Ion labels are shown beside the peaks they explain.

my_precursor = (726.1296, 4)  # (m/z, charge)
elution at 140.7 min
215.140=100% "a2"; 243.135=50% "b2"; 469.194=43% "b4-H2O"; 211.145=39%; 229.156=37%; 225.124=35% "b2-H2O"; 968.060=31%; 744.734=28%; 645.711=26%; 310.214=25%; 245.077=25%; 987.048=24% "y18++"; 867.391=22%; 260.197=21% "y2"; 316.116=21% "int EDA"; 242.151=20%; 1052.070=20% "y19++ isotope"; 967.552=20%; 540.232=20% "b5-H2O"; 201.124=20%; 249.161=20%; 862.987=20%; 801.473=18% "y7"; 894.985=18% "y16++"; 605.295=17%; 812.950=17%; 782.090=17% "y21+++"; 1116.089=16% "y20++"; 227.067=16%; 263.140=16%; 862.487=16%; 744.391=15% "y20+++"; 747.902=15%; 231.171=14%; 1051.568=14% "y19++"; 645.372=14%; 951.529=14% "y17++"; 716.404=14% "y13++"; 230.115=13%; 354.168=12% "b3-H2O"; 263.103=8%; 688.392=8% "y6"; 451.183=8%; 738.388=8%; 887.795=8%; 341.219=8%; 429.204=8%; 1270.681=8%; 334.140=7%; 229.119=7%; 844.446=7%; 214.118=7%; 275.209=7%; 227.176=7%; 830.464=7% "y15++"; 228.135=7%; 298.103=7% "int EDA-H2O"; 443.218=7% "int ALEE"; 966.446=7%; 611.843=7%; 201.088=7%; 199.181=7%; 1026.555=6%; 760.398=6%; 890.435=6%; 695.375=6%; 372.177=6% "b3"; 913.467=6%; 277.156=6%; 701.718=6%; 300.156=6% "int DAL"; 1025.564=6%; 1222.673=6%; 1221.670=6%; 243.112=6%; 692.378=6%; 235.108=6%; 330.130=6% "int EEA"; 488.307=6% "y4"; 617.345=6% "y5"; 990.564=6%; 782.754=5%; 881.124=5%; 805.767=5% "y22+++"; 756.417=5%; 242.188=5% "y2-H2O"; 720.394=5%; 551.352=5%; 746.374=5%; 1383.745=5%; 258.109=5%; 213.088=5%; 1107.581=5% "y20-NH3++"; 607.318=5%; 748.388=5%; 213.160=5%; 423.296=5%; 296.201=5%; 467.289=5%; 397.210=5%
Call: ELEDALEEAIELDKSTADKLAEVELK
Posterior probability: 99%
Other contenders: none
Modifications: none; Precursor error: +4.8 ppm; Bond coverage: 16 of 25; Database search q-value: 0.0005; From protein: Tropomyosin (NEMVEDRAFT_v1g210012, A7SC63); Taxon: Nematostella vectensis; Measured neutral mass: 2900.489 Da

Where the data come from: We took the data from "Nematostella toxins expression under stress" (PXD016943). Origin (species): Nematostella vectensis. Sample details: material: whole polyps (3 females pooled); strain: North Carolina population; treatment: control (20 °C, normal conditions). Protease for the digest: trypsin. Run on Q Exactive, fragmented with HCD.